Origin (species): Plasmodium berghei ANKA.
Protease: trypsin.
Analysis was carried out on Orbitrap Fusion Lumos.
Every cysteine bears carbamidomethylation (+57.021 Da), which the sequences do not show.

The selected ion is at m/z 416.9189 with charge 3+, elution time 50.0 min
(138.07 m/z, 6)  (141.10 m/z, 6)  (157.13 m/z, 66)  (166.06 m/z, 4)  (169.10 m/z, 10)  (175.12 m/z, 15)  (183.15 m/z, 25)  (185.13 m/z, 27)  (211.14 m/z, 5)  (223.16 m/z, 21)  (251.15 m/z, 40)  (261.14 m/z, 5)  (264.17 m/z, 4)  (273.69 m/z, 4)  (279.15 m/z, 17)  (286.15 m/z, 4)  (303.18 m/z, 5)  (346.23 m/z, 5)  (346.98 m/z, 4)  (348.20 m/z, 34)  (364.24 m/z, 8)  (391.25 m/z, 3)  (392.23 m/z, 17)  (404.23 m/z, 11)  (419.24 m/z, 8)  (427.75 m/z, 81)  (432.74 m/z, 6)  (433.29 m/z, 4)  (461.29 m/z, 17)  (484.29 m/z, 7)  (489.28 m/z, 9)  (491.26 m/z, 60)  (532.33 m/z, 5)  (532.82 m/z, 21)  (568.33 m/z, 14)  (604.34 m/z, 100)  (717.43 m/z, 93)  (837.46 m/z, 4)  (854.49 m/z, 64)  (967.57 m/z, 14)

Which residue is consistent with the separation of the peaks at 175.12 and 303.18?
Delta = 128.06; match: glutamine (Q) (residue mass 128.06).

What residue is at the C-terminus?
Arginine, i.e. R.

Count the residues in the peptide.
Its length is 11 residues.

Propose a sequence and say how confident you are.
1) IAPIHLLSTQR, probability 0.99

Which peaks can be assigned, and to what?
141.10: internal AP-CO
157.13: a2
169.10: internal AP
175.12: y1
183.15: internal PI-CO
185.13: b2
211.14: internal PI
223.16: internal IH-CO
251.15: internal IH
264.17: b3-H2O
286.15: y2-NH3
303.18: y2
348.20: internal PIH
364.24: internal IHL
404.23: y3
419.24: internal APIH
427.75: y7 2+
461.29: internal PIHL
484.29: y8 2+
491.26: y4
532.33: b5
532.82: y9 2+
568.33: y10 2+
604.34: y5
717.43: y6
837.46: y7-NH3
854.49: y7
967.57: y8

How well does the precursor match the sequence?
The m/z calculates to 416.9189, so the error is -0.1 ppm.

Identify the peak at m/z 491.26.
You are looking at y4 at m/z 491.26, which corresponds to the last 4 residues (STQR), charge 1+.

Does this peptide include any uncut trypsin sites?
Zero missed sites.